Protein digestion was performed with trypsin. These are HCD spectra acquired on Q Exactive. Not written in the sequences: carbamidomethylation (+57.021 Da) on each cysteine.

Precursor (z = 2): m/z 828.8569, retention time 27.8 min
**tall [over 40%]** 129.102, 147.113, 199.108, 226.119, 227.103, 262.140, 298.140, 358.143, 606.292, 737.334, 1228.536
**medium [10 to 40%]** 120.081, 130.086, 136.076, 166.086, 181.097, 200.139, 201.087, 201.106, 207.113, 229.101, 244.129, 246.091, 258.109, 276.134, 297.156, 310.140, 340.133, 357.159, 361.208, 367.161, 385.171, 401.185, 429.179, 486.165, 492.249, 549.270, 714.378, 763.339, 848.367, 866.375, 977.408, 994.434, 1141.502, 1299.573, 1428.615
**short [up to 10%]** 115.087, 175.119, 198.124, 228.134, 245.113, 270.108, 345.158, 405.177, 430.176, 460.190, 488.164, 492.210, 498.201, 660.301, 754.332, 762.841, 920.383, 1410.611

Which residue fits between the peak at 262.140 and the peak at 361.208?
The gap is 99.068, which matches valine (V), residue mass 99.068.

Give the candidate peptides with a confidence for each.
  MPQ[Deamidated]ASFQEMGGMVDK - 99%

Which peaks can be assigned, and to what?
- F immonium, 120.081
- y1-H2O, 129.102
- y1-NH3, 130.086
- y1, 147.113
- int. PQ[Deamidated]-CO, 199.108
- int. Q[Deamidated]A, 201.087
- a2, 201.106
- int. PQ[Deamidated], 227.103
- b2, 229.101
- y2-H2O, 244.129
- y2-NH3, 245.113
- int. MGG, 246.091
- int. QE, 258.109
- y2, 262.140
- int. FQ, 276.134
- int. PQ[Deamidated]A, 298.140
- b3-H2O, 340.133
- int. GGMV, 345.158
- b3, 358.143
- y3, 361.208
- int. PQ[Deamidated]AS, 385.171
- a4, 401.185
- int. FQE, 405.177
- b4, 429.179
- int. SFQE, 492.210
- y4, 492.249
- b5-H2O, 498.201
- y5, 549.270
- y6, 606.292
- int. PQ[Deamidated]ASFQ, 660.301
- y7, 737.334
- y14-H2O^2, 754.332
- y14^2, 763.339
- y8-H2O, 848.367
- y8, 866.375
- b8, 920.383
- y9-NH3, 977.408
- y9, 994.434
- y10, 1141.502
- y11, 1228.536
- y12, 1299.573
- y13-H2O, 1410.611
- y13, 1428.615

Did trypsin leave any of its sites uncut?
Missed cleavages: none.

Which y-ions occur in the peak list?
y1, y2, y3, y4, y5, y6, y7, y8, y9, y10, y11, y12, y13 and y14.